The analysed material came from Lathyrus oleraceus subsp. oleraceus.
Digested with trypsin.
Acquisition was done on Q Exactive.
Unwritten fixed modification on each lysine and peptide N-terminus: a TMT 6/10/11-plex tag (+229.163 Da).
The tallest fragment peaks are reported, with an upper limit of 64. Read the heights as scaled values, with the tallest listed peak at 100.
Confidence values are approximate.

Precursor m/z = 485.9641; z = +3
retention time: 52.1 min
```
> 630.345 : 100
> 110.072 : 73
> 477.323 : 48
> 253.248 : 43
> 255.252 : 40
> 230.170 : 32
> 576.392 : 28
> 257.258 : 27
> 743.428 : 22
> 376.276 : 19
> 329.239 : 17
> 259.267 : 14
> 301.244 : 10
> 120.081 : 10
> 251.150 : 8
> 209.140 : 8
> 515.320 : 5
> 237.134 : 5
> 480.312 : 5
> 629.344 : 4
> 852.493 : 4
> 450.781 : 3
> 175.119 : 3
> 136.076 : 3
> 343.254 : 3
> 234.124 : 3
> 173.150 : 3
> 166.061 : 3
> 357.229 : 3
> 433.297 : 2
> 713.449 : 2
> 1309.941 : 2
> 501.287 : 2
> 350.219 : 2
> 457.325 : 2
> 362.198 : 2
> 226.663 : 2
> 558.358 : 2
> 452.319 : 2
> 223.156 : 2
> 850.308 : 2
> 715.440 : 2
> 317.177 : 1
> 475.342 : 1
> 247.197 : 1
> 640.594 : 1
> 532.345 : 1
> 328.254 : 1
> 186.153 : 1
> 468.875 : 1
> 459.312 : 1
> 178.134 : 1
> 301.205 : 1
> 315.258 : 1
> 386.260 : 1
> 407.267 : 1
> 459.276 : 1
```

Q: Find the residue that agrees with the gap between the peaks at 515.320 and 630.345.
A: The residue mass of aspartate (D) is 115.027, which matches the gap of 115.025.

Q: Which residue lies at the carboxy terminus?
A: K (lysine).

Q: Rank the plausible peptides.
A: VWDLHVTK
Est. probability: 0.99

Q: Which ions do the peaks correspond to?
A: {"y1": 376.276, "y2": 477.323, "y3": 576.392, "y4": 713.449, "y4 2+": 357.229, "b1": 329.239, "b2": 515.320, "b3": 630.345, "b4": 743.428, "y2-H2O": 459.312, "a1": 301.244, "int HV-CO": 209.140, "int LH-CO": 223.156, "int HV": 237.134, "int LH": 251.150, "int LHV": 350.219, "imm H": 110.072, "whole tag": 230.170}

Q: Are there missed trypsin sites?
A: None present.

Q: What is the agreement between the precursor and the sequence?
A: The calculated m/z comes out at 485.9623, for an error of +3.7 ppm.

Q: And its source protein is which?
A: CCT-theta (KIW84_012379, A0A9D5BHC1, Pisum sativum), residues 493 to 500.